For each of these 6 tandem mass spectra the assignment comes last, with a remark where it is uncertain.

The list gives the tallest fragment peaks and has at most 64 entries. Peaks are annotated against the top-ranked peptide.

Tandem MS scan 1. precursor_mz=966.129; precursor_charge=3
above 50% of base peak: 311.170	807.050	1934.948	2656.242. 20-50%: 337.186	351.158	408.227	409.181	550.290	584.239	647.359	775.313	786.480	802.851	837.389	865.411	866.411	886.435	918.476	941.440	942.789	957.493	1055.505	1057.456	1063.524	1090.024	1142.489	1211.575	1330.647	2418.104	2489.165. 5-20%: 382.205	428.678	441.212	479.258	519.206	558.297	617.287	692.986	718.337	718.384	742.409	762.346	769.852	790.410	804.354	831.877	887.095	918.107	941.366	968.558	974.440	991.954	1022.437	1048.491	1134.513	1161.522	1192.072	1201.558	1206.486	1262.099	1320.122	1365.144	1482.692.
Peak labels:
int. APAA 311.170
b4 337.186
b5 408.227
b6 479.258
b7-H2O 558.297
b8 647.359
b9 718.384
y7-H2O 742.409
b11 918.476
y19++ 941.440
y10 1063.524
y28-H2O++ 1320.122
y14-NH3 1330.647
y25 2418.104
y26 2489.165
Peptide call: APAPAAPAAAEPQAEAPAAAASSEQSVAVKE with a potassium ion in place of a proton (+37.956 Da); the site is not settled
Probability: 40%

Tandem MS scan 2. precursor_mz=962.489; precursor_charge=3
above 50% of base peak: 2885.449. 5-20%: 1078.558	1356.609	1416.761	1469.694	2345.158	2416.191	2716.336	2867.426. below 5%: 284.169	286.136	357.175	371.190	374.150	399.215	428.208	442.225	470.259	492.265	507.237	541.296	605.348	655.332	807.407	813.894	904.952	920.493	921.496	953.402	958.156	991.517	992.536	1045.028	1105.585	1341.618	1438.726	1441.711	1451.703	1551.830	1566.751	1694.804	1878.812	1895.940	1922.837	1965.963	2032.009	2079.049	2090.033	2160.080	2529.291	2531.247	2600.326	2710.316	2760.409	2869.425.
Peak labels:
y2 284.169
b3 286.136
b4 357.175
int. ADAL 371.190
b5 470.259
y4 492.265
b6 541.296
y5 605.348
b7 655.332
y7 807.407
y8 920.493
y8 isotope 921.496
y9 991.517
y20++ 1045.028
y10 1078.558
b14 1356.609
y14 1416.761
b15-H2O 1451.703
b15 1469.694
b16 1566.751
b18 1694.804
b21 1965.963
y19 2032.009
b22 2079.049
y21 2160.080
y23 2345.158
y24 2416.191
y25 2529.291
b26 2531.247
y26 2600.326
parent 2885.449
Peptide call: VADALANAAGHLDDLPGALSALSDLHAHK with a sodium ion in place of a proton (+21.982 Da); the site is not settled
Probability: 90%

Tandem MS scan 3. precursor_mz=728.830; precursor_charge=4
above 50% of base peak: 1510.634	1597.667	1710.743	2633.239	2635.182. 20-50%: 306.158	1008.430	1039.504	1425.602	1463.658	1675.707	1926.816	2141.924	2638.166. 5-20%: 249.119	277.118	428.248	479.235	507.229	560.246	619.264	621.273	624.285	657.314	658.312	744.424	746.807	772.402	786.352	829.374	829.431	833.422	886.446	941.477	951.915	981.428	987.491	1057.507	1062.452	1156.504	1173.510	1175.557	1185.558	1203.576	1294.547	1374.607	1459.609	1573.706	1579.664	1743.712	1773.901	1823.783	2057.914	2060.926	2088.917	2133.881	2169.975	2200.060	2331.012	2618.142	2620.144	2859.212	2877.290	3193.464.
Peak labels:
a2 249.119
b2 277.118
y2 306.158
y5 657.314
y6 786.352
y15++ 951.915
y9-NH3 1156.504
y9 1173.510
y24-NH3++ 1374.607
y11 1425.602
y13 1675.707
y23-H2O 2618.142
Peptide call: FEPGQSHAGVVQYSHN[Deamidated]QMQEHVDMR
Probability: 80%

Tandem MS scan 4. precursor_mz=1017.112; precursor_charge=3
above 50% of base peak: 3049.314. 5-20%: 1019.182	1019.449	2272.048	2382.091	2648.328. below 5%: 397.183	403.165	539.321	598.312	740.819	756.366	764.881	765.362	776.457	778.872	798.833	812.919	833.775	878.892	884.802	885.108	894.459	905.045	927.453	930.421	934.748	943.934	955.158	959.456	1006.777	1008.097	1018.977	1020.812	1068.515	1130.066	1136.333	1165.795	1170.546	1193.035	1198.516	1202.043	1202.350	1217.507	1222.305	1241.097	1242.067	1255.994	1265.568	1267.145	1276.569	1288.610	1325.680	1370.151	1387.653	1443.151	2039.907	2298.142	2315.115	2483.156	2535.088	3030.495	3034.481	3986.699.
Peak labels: no assignments
Peptide call: not identified

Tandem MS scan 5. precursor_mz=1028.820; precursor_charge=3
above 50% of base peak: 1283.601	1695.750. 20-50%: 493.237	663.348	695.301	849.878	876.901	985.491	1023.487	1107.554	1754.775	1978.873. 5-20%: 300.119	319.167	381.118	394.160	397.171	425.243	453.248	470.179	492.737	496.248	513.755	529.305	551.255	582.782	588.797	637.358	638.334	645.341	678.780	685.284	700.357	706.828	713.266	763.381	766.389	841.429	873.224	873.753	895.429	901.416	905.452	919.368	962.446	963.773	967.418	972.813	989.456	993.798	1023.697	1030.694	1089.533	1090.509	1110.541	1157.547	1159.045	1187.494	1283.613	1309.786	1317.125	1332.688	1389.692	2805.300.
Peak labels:
int. P[Oxidation]GE 300.119
y3 319.167
int. EP[Oxidation]GP 397.171
b5 453.248
y5 529.305
b7 638.334
y7-NH3 700.357
y14++ 706.828
b8 766.389
y18++ 876.901
y21++ 989.456
b12-H2O 1089.533
b12-NH3 1090.509
b12 1107.554
y13 1283.601
b15 1332.688
b16 1389.692
y17 1695.750
b31-H2O 2805.300
Peptide call: GPQGLQGQQGGVGPAGP[Oxidation]P[Oxidation]GEP[Oxidation]GEP[Oxidation]GPMGPIGSR
Probability: 25%

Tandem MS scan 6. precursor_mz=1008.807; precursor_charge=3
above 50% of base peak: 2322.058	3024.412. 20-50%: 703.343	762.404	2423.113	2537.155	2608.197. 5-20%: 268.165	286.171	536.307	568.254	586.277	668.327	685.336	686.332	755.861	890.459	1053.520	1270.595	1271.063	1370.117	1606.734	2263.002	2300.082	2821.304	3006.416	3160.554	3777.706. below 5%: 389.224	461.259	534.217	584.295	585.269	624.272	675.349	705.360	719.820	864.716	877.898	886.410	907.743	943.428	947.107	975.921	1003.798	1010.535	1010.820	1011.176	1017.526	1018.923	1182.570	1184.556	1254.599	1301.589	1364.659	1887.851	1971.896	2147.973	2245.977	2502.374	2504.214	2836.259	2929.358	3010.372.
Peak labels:
b3-H2O 268.165
y4 536.307
b6-NH3 585.269
a7 675.349
b7-H2O 685.336
b7 703.343
y6 762.404
y7 890.459
y8 1053.520
y9 1182.570
y24++ 1370.117
b16-H2O 1606.734
b19 1971.896
b21-NH3 2245.977
b21 2263.002
y20 2322.058
y21 2423.113
y22 2537.155
y23 2608.197
y25-NH3 2821.304
parent 3024.412
Peptide call: VSVMANTPSGPVEAFDFAEYQPELFEK + a sodium ion in place of a proton (+21.982 Da) (site open)
Probability: 40%

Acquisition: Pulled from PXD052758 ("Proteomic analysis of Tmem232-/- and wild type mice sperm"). Species sampled: Mus musculus. The study asks how loss of the transmembrane protein TMEM232 causes immotile, malformed sperm and male infertility in mice. Sperm from caudal epididymides of three Tmem232 knockout and three wild-type adult mice were compared by TMT-labelled quantitative proteomics. Proteolysis: trypsin. Mass spectrometer: timsTOF Pro. The peak lists were processed by MaxQuant, which moves fragments of known charge to their 1+ m/z.